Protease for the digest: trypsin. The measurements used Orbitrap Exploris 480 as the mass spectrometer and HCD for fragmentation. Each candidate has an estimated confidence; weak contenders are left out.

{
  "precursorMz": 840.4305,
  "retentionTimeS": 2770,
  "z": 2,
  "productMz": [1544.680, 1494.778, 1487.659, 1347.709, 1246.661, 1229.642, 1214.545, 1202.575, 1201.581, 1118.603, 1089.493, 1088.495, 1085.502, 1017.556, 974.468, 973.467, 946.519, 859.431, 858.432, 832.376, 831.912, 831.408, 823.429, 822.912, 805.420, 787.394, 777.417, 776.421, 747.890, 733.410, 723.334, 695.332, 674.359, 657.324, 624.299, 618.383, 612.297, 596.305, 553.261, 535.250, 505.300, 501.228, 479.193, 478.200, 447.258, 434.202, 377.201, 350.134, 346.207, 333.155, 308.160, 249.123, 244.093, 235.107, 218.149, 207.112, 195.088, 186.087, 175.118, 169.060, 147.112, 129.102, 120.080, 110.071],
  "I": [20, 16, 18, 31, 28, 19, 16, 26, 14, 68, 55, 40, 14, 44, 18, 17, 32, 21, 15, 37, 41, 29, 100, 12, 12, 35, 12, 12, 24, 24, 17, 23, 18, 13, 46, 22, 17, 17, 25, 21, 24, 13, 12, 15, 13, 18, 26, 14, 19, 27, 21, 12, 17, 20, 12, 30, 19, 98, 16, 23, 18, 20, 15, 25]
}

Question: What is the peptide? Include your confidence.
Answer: GQFTQTANVDIKTEK [almost certain, 99%]

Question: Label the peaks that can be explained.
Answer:
m/z 147.11: y1
m/z 377.20: y3
m/z 505.30: y4
m/z 618.38: y5
m/z 733.41: y6
m/z 946.52: y8
m/z 1017.56: y9
m/z 1118.60: y10
m/z 1246.66: y11
m/z 1347.71: y12
m/z 674.36: y12++
m/z 1494.78: y13
m/z 747.89: y13++
m/z 186.09: b2
m/z 333.16: b3
m/z 434.20: b4
m/z 129.10: y1-H2O
m/z 1229.64: y11-NH3
m/z 169.06: b2-NH3
m/z 831.91: prec-NH3++
m/z 120.08: immonium F
Likely also present: HGC[Carbamidomethyl]LETYC[Carbamidomethyl]SATGVAR (2+), giving y1 175.12, b2 195.09, y10 1085.50, y11 1214.55, y13 1487.66, y14 1544.68